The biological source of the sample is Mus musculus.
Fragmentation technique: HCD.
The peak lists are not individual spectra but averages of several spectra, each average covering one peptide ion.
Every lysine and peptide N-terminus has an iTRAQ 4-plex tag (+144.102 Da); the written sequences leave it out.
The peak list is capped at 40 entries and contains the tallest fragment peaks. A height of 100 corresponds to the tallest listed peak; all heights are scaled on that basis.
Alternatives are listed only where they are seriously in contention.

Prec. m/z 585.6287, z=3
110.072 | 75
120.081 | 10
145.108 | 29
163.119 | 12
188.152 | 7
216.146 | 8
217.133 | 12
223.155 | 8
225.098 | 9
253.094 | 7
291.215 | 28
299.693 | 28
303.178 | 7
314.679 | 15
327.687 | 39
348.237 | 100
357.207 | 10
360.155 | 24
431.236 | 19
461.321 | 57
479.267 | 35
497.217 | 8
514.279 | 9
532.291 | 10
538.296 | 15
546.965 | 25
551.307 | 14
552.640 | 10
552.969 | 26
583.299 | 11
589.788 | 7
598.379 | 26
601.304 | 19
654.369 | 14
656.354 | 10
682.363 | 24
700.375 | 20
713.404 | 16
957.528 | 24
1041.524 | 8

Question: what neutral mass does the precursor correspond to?
The expression (m/z − 1.00728) × 3 evaluates to 1753.864 Da.

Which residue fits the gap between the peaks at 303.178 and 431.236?
With a residue mass of 128.059, glutamine (Q) matches the gap of 128.058.

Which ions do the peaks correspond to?
291.215 [y1 +K], 348.237 [y2 +G], 461.321 [y3 +L], 598.379 [y4 +H], 299.693 [y4++], 713.404 [y5 +D], 357.207 [y5++], 957.528 [y7 +PF], 479.267 [y7++], 216.146 [b1 +A], 303.178 [b2 +S], 431.236 [b3 +Q], 514.279 [b4-H2O], 601.304 [b5-H3PO4], 700.375 [b6-H3PO4], 188.152 [a1], 552.969 [prec-H3PO4+++], 225.098 [DH-CO internal], 253.094 [DH internal], 360.155 [PFD internal], 497.217 [PFDH internal], 110.072 [immonium H], 120.081 [immonium F], 145.108 [tag ion]

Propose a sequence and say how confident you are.
ASQTS(+79.97)VPFDHLGK
Estimated confidence: probable, 95%
Also possible: ASQT(+79.97)SVPFDHLGK - unlikely, 5%
The doubt is over which residue is modified.

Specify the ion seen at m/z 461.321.
m/z 461.321, ion y3, the last 3 residues (LGK), charge 1+.